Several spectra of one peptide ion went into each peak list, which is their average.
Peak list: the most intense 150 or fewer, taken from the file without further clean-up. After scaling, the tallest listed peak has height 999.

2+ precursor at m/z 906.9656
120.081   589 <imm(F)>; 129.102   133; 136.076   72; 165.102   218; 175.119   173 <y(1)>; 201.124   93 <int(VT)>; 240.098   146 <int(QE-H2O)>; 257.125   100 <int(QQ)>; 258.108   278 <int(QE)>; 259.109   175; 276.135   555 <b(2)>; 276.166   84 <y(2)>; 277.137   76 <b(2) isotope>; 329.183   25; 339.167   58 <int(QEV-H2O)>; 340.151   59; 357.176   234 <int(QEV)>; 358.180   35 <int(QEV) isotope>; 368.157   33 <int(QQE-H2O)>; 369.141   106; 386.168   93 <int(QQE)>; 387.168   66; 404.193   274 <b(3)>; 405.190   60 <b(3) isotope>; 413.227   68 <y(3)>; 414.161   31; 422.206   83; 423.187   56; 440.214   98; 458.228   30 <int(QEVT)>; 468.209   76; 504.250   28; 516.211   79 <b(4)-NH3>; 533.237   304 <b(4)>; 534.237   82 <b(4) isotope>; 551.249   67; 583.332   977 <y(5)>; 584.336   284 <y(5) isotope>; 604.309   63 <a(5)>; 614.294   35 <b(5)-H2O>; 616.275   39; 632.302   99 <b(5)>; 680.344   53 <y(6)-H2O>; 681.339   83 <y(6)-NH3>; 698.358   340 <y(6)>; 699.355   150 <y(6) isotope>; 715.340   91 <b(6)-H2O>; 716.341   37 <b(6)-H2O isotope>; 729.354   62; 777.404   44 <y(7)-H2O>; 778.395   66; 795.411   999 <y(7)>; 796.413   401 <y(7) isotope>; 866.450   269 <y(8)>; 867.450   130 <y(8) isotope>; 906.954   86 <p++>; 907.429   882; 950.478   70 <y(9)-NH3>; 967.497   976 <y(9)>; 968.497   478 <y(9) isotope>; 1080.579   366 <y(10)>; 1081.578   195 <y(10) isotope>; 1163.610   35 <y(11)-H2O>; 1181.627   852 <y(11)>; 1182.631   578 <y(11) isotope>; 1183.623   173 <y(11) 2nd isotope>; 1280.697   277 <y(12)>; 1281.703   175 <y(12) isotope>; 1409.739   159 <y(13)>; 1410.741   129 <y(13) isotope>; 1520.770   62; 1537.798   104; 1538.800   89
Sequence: FQQEVTITAPN[+0.9840]GLHTR (0.99)
Bond coverage: 13 of 15
Protein match: Phosphocarrier protein HPr (ptsH, P0AA04)
Taxon: Escherichia coli

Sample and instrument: In terms of species, the sample is from Escherichia coli. Note that fragmentation was by HCD.